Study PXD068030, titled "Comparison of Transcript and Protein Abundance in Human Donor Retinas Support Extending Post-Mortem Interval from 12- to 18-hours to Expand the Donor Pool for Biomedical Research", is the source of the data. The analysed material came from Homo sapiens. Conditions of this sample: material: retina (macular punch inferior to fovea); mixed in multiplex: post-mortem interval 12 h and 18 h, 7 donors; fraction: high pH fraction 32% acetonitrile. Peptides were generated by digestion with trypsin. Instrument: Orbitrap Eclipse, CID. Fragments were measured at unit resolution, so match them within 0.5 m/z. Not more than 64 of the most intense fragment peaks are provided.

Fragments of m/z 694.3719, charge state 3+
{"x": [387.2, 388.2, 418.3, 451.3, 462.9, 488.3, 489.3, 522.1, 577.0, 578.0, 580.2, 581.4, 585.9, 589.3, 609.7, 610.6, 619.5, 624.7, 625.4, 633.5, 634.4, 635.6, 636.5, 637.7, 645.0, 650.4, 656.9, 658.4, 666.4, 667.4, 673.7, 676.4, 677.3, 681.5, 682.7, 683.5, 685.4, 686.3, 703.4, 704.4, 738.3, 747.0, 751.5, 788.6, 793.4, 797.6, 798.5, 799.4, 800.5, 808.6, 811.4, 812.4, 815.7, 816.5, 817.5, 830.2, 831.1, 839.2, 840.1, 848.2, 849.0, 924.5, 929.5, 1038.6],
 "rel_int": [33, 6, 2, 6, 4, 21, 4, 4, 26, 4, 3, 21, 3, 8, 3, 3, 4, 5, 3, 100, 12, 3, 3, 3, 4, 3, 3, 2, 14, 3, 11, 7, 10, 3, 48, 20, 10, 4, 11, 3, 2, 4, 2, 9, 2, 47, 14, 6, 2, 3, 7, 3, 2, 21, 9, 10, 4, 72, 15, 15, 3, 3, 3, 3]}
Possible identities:
* (tmtpro)-MFVELNNLLNTTPDR: 0.99
Modified residues: a TMTpro tag on the N-terminus; Molecular formula: C85[13C]7H150N22[15N]2O28S; Precursor error: -0.4 ppm; Share of listed intensity explained: 59%; Backbone bonds with an ion: 9 of 14; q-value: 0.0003; Source protein: Elongator complex protein 6 (ELP6, Q0PNE2); Protein positions: 1-15; Species: Homo sapiens; Precursor neutral mass: 2080.094 Da
Marked peaks:
- y3, 387.2
- y3+i, 388.2
- y4, 488.3
- y4+i, 489.3
- b7^2, 577.0
- y5, 589.3
- b8^2, 633.5
- y6-H2O, 685.4
- y6, 703.4
- y6+i, 704.4
- b11-H2O^2, 788.6
- b4-H2O, 793.4
- b11^2, 797.6
- b4, 811.4
- b4+i, 812.4
- y7, 816.5
- y7+i, 817.5
- b12-H2O^2, 839.2
- b12^2, 848.2
- b5, 924.5
- y8, 929.5
- b6, 1038.6